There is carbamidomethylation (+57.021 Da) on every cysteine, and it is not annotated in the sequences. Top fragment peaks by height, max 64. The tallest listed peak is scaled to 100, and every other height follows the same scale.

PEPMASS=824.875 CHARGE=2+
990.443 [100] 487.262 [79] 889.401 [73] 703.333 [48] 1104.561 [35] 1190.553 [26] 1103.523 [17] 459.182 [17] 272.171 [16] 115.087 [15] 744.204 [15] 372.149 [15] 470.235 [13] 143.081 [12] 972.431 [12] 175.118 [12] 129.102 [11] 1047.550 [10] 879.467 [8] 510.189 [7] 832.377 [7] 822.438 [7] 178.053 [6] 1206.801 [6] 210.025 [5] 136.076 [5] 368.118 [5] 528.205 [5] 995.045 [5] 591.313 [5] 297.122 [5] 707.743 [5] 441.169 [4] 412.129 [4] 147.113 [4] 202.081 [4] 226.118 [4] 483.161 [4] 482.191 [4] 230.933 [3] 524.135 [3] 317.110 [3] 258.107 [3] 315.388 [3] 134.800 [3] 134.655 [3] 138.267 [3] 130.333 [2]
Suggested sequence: (+43.01)-VDNSSLTGESEPQSR
Certainty: 90%
Elemental formula: C64H105N21O30; Matched intensity: 71%
Peak identities: 115.09: a1 | 143.08: b1 | 175.12: y1 | 202.08: internal-NS | 226.12: internal-PQ | 258.11: b2 | 317.11: internal-DNS | 372.15: b3 | 441.17: b4-18 | 459.18: b4 | 470.24: y4-17 | 487.26: y4 | 528.21: b5-18 | 703.33: y6 | 832.38: y7 | 889.40: y8 | 972.43: y9-18 | 990.44: y9 | 1103.52: y10 | 1190.55: y11

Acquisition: Species: Apis mellifera. The peptides result from digestion with trypsin. Spectra from Q Exactive.